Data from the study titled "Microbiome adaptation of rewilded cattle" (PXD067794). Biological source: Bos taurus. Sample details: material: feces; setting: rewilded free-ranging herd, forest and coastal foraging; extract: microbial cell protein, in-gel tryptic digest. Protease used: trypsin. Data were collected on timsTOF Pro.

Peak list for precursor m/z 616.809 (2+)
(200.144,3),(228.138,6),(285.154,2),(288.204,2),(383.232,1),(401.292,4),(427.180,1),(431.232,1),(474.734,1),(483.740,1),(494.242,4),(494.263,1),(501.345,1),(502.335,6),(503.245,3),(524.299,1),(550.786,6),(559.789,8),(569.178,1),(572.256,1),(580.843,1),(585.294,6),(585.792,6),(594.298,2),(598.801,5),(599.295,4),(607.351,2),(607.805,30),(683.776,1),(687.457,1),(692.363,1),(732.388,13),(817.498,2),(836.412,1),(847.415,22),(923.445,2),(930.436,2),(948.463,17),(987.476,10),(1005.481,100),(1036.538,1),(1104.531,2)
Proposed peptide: [Carbamidomethyl]-GLGTDDDTLIR 0.80
Neutral mass: 1231.603 Da
Annotation:
mz,ion
228.138,b2+
285.154,b3+
288.204,y2+
401.292,y3+
474.734,y8++
494.242,y9-H2O++
502.335,y4+
503.245,y9++
550.786,y10-H2O++
559.789,y10++
607.805,prec-H2O++
732.388,y6+
847.415,y7+
948.463,y8+
987.476,y9-H2O+
1005.481,y9+